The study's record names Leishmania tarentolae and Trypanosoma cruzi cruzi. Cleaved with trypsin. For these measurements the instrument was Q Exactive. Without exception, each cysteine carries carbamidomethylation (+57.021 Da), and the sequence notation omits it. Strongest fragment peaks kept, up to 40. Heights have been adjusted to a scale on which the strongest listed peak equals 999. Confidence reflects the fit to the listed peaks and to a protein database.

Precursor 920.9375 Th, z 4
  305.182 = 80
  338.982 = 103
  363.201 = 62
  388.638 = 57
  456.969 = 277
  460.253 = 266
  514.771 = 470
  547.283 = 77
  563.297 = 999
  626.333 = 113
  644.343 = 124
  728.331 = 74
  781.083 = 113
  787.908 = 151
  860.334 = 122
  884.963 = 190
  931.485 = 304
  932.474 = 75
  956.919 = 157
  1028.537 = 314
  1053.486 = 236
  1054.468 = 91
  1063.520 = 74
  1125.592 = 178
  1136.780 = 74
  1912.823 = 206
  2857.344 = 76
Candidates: {"FAKCDFVGQPGFNDDDVPPPPAPSPPPSAASAAASAK": "60%"}
Precursor neutral mass: 3679.721 Da
Ions assigned: 305.182 -> y3; 363.201 -> internal PPPA; 460.253 -> internal PPPPA; 514.771 -> y12++; 547.283 -> internal PPPAPS; 563.297 -> y13++; 787.908 -> y18++; 884.963 -> y20++; 931.485 -> y11; 956.919 -> b17++; 1028.537 -> y12; 1053.486 -> b9; 1125.592 -> y13; 1912.823 -> b17